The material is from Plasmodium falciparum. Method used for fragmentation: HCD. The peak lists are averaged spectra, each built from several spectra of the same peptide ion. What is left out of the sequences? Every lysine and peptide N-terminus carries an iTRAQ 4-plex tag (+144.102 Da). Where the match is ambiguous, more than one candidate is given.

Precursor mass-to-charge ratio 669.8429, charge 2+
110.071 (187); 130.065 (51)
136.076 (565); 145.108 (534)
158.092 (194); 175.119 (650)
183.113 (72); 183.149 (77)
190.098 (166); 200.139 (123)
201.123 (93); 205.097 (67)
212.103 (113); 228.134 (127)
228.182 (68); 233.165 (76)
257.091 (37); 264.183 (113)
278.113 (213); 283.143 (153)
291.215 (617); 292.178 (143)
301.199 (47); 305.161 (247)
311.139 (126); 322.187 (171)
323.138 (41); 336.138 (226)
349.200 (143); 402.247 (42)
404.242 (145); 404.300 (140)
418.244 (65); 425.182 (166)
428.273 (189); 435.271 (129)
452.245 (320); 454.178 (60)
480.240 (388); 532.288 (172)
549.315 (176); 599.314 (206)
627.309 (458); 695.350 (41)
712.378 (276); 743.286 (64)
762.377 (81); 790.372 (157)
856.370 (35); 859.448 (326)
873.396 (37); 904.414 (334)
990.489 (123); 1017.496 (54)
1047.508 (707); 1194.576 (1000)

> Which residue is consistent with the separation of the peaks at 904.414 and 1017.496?
Gap of 113.082 observed, consistent with residue mass 113.084 for leucine or isoleucine (L/I).

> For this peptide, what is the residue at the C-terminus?
R, that is, arginine.

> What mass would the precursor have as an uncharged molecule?
The neutral mass is 1337.671 Da, from (m/z − 1.00728) × 2.

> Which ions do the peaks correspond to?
{"imm(Y)": 136.076, "intact tag": 145.108, "y1-17": 158.092, "y1": 175.119, "int(NI-28)": 200.139, "int(NI)": 228.134, "a1": 264.183, "int(YN)": 278.113, "int(FY-28)": 283.143, "b1": 292.178, "y2-17": 305.161, "int(FY)": 311.139, "y2": 322.187, "int(GMF)": 336.138, "b2": 349.200, "y3-17": 418.244, "int(FYN)": 425.182, "y3": 435.271, "a3": 452.245, "b3": 480.240, "y4-17": 532.288, "y4": 549.315, "a4": 599.314, "b4": 627.309, "y5-17": 695.350, "y5": 712.378, "a5": 762.377, "b5": 790.372, "y6": 859.448, "b6": 904.414, "y7": 990.489, "b7": 1017.496, "y8": 1047.508}

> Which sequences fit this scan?
- FGMFYNIFR (firm)

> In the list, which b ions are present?
b1, b2, b3, b4, b5, b6 and b7.

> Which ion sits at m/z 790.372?
mz=790.372; ion=b5; description=the first 5 residues (FGMFY), charge 1+

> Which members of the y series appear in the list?
y1, y2, y3, y4, y5, y6, y7 and y8.